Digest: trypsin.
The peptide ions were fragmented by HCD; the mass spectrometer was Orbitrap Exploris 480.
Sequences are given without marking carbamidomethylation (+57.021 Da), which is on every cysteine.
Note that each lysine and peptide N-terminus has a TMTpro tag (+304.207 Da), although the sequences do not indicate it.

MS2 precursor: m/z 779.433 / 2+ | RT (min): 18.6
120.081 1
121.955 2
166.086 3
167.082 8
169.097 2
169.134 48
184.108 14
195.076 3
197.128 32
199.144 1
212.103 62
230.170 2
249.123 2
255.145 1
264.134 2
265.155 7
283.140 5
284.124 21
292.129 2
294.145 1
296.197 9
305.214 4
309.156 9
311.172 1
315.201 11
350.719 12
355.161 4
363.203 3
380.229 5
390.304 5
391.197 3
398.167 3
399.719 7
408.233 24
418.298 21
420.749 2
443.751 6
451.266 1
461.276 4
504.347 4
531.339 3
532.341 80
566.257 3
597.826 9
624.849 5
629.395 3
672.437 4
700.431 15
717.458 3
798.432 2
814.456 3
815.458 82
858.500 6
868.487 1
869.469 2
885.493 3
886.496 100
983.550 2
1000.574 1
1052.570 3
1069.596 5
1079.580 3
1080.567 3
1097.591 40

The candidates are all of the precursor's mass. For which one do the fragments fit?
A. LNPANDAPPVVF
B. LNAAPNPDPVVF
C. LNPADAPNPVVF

Choose C, LNPADAPNPVVF. Number of matched b and y ions: 8 for A, 6 for B and 11 for C.

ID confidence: high
Peak assignments: 886.496 [b6], 815.458 [b5], 532.341 [b2], 212.103 [internal NP], 169.134 [internal PV-CO], 1097.591 [b8], 197.128 [internal PV], 284.124 [internal PAD], 418.298 [b1], 700.431 [b4], 184.108 [internal NP-CO], 296.197 [internal PVV], 309.156 [internal PNP], 265.155 [y2], 858.500 [a6], 1069.596 [a8], 390.304 [a1], 283.140 [internal NPA], 672.437 [a4], 355.161 [internal PADA], 504.347 [a2], 305.214 [tag ion], 461.276 [y4], 166.086 [y1], 1080.567 [b8-NH3], 566.257 [internal PADAPN], 629.395 [b3], 398.167 [internal NPAD], 1079.580 [b8-H2O], 983.550 [b7], 869.469 [b6-NH3], 798.432 [b5-NH3], 169.097 [internal PA], 311.172 [internal NPV], 120.081 [immonium F], 868.487 [b6-H2O], 199.144 [internal VV]